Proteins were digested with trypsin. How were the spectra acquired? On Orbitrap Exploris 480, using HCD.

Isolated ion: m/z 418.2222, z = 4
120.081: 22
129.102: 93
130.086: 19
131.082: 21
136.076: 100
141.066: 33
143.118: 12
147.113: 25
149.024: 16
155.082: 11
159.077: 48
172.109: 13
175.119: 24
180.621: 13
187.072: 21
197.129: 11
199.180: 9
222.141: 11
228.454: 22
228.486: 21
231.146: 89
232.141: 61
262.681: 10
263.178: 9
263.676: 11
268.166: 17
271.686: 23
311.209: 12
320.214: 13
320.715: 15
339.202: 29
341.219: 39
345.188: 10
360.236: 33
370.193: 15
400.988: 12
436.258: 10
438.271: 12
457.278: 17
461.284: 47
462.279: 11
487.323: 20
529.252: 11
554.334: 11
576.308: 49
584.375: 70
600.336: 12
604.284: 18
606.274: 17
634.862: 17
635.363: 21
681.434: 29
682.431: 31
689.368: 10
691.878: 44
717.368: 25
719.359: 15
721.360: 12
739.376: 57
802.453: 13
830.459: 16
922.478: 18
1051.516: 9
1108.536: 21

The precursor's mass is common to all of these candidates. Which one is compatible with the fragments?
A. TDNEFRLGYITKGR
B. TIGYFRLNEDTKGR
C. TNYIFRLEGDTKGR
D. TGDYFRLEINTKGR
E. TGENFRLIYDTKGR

TGENFRLIYDTKGR, choice E.

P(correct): 0.99
Identified fragments: immonium Y (136.076), y4 2+ (231.146), y2 (232.141), y6 (739.376), y5 (576.308), b2 (159.077), y4 (461.284), y11 2+ (691.878), y3 (360.236), b2-H2O (141.066), y1 (175.119), immonium F (120.081), y10 2+ M+1 (635.363), a2 (131.082), internal-GE (187.072), y10 2+ (634.862), y6 2+ (370.193), y3 2+ (180.621), y3-NH3 2+ (172.109), y6-H2O (721.360), y4-H2O 2+ (222.141)
Apparently also in the isolation window: LKQSLPPGLAVK (3+, m/z 417.60): y1 (147.113), b4 (457.278), y5 (487.323), y6 (584.375), y7 (681.434)